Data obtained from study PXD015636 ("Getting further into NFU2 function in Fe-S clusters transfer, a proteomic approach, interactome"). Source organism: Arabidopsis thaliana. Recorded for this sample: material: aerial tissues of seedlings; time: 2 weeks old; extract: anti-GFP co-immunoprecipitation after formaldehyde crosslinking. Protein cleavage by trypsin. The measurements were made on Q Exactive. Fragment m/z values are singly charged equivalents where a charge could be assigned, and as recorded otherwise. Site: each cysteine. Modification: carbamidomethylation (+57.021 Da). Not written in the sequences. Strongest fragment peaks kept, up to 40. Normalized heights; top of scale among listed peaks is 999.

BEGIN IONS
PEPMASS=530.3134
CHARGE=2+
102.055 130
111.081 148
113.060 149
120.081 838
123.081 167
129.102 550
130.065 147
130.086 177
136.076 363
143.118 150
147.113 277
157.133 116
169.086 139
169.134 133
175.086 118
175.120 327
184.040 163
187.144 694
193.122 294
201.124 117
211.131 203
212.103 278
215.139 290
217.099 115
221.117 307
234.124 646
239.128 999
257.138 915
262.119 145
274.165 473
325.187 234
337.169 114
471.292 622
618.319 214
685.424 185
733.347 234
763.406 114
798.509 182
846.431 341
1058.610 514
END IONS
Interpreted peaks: 147.113 y1+ +K | 471.292 y4+ +PNI | 685.424 y6+ +TL | 798.509 y7+ +L | 262.119 b2+ +NF | 129.102 y1-H2O+ | 130.086 y1-NH3+ | 234.124 a2+ | 325.187 internal-LPN | 120.081 Imm-F
Suggested sequence: NFLTLPNIK
Match confidence: 99%
Alternative assignments: none found
Chemical formula: C50H82N12O13
Monoisotopic mass: 1058.6124 Da
Mass error: -0.2 ppm
Bonds covered: 4 of 8
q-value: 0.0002
Stretches of unproven order: N1-F2, T4-L5, P6-I8